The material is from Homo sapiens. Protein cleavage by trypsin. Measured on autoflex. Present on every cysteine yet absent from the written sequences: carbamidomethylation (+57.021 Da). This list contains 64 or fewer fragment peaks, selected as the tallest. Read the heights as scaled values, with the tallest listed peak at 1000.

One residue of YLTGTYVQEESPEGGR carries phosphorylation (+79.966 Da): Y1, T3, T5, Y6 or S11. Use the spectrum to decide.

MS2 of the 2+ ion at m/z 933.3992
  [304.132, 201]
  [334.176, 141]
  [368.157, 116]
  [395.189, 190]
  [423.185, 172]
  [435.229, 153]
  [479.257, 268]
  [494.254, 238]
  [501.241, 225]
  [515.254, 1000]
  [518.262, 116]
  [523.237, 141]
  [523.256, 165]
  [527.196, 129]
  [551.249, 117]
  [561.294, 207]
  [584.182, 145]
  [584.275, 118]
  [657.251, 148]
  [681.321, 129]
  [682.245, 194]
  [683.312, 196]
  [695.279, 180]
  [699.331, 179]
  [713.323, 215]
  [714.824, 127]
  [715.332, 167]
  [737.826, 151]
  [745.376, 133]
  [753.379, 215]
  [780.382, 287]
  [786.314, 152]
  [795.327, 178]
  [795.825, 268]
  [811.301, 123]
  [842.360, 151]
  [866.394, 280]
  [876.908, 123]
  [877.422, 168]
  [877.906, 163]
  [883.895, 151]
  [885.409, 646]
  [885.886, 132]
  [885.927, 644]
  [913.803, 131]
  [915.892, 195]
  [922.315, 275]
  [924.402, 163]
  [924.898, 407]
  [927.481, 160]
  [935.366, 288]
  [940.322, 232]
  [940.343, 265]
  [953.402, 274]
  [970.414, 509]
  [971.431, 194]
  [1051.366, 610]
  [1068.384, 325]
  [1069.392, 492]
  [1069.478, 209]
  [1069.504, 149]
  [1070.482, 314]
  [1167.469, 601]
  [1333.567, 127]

Answer: S11 (YLTGTYVQEES(+79.97)PEGGR). The signal assigned to y8 at 940.343, y9 at 1068.384 and y10 at 1167.469 is compatible with S11 and not with Y6. The fragment evidence, y8 at 940.343, y9 at 1068.384 and y10 at 1167.469, agrees with S11 but not with T5. The evidence from y8 at 940.343, y9 at 1068.384 and y10 at 1167.469 fits S11 and not T3.

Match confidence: 0.99
Peak annotations:
m/z 423.185: TGTY internal
m/z 435.229: b4
m/z 515.254: y5
m/z 518.262: b5-18
m/z 584.275: y6-98
m/z 657.251: y11-17(2+)
m/z 681.321: b6-18
m/z 682.245: y6
m/z 699.331: b6
m/z 713.323: y7-98
m/z 780.382: b7-18
m/z 786.314: y14-18(2+)
m/z 795.327: y14(2+)
m/z 795.825: y14(2+) isotope
m/z 811.301: y7
m/z 842.360: y8-98
m/z 922.315: y8-18
m/z 924.402: precursor-18(2+)
m/z 924.898: precursor-17(2+)
m/z 940.343: y8
m/z 970.414: y9-98
m/z 1051.366: y9-17
m/z 1068.384: y9
m/z 1069.478: y10-98
m/z 1167.469: y10